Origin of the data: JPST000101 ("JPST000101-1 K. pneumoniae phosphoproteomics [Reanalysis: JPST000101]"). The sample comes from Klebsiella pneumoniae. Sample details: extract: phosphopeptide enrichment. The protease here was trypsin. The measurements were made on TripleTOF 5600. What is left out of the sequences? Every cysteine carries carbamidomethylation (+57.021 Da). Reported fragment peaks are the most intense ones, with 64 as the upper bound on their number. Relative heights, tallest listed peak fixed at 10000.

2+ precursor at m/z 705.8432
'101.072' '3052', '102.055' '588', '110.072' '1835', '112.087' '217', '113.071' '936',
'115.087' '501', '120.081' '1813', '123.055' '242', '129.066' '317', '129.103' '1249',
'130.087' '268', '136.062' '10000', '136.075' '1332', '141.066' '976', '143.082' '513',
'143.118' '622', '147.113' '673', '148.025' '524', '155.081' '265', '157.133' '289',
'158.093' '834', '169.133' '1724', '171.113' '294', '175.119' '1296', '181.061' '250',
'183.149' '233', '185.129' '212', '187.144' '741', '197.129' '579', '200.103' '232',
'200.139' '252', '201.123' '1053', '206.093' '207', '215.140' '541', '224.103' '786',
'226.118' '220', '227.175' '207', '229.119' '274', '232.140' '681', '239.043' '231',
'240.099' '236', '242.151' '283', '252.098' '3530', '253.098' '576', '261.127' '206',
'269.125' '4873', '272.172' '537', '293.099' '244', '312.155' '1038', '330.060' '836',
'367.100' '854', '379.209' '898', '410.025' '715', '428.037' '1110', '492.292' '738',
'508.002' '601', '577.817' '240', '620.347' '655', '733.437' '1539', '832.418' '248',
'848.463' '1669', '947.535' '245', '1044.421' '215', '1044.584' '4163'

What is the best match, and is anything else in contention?
S[+79.9663]AQPVDLQIFGR
Match confidence: 99%
Close rivals: none

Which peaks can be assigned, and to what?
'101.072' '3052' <immonium Q>, '102.055' '588' <none>, '110.072' '1835' <none>, '112.087' '217' <immonium R-NH3>, '113.071' '936' <none>,
'115.087' '501' <none>, '120.081' '1813' <immonium F>, '123.055' '242' <none>, '129.066' '317' <none>, '129.103' '1249' <none>,
'130.087' '268' <none>, '136.062' '10000' <none>, '136.075' '1332' <none>, '141.066' '976' <b2-H3PO4>, '143.082' '513' <none>,
'143.118' '622' <none>, '147.113' '673' <none>, '148.025' '524' <none>, '155.081' '265' <none>, '157.133' '289' <none>,
'158.093' '834' <y1-NH3>, '169.133' '1724' <none>, '171.113' '294' <none>, '175.119' '1296' <y1>, '181.061' '250' <none>,
'183.149' '233' <none>, '185.129' '212' <none>, '187.144' '741' <none>, '197.129' '579' <none>, '200.103' '232' <none>,
'200.139' '252' <none>, '201.123' '1053' <none>, '206.093' '207' <none>, '215.140' '541' <none>, '224.103' '786' <none>,
'226.118' '220' <none>, '227.175' '207' <none>, '229.119' '274' <none>, '232.140' '681' <y2>, '239.043' '231' <b2>,
'240.099' '236' <none>, '242.151' '283' <none>, '252.098' '3530' <none>, '253.098' '576' <none>, '261.127' '206' <none>,
'269.125' '4873' <b3-H3PO4>, '272.172' '537' <none>, '293.099' '244' <none>, '312.155' '1038' <internal-PVD>, '330.060' '836' <none>,
'367.100' '854' <b3>, '379.209' '898' <y3>, '410.025' '715' <none>, '428.037' '1110' <none>, '492.292' '738' <y4>,
'508.002' '601' <none>, '577.817' '240' <y10-H2O^2>, '620.347' '655' <y5>, '733.437' '1539' <y6>, '832.418' '248' <none>,
'848.463' '1669' <y7>, '947.535' '245' <y8>, '1044.421' '215' <none>, '1044.584' '4163' <y9>

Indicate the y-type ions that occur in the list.
y1, y2, y3, y4, y5, y6, y7, y8 and y9.